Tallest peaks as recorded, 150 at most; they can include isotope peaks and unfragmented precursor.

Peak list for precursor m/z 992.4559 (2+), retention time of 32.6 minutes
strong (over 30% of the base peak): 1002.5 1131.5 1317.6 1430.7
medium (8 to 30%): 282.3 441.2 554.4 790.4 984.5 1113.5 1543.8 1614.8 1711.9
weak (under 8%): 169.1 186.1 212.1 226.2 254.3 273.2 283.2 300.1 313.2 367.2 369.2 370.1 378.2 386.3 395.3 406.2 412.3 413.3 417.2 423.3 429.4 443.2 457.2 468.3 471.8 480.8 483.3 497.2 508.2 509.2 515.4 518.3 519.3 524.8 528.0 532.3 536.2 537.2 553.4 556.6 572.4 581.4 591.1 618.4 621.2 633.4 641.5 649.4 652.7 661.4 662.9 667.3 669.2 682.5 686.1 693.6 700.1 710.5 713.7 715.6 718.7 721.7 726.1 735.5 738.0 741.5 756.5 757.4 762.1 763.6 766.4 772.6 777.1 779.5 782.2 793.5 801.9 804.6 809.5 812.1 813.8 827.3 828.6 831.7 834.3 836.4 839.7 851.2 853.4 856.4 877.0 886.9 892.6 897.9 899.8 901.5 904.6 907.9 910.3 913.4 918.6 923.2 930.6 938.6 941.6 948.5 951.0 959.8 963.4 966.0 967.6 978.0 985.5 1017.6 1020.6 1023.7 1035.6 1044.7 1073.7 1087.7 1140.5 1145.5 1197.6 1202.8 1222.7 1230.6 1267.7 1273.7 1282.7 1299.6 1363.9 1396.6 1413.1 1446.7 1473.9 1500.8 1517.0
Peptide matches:
1) SGQPAIIWEPDEEGGENR (99%)
Molecular formula: C84H126N24O32
Precursor mass error: +0.1 ppm
Explained intensity: 50%
Cleavages seen: 10 of 17
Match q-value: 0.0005
Measured neutral mass: 1982.897 Da
Order not shown by the fragments: S1-Q3, P10-D11, G14-R18
Peak annotations: b3+ (273.2), b5-H2O+ (423.3), b5+ (441.2), y5+ (532.3), b6+ (554.4), b7-H2O+ (649.4), y6+ (661.4), y7+ (790.4), y9+ (1002.5), y10-H2O+ (1113.5), y10+ (1131.5), y11-H2O+ (1299.6), y11+ (1317.6), y12+ (1430.7), y13+ (1543.8), y14+ (1614.8), y15+ (1711.9)

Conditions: Recorded for this sample: run type: fraction series; organism: Candidatus Nanohaloarchaeum antarcticus with Halorubrum lacusprofundi (enrichment co-culture); material: cells (whole cell protein extract); extract: SDS-PAGE gel slice, in-gel trypsin digest; fraction: gel slice 175-315 kDa. The protease used was trypsin. Acquisition was done on Orbitrap Fusion Lumos. The fragment scans are low resolution (about ±0.5 m/z).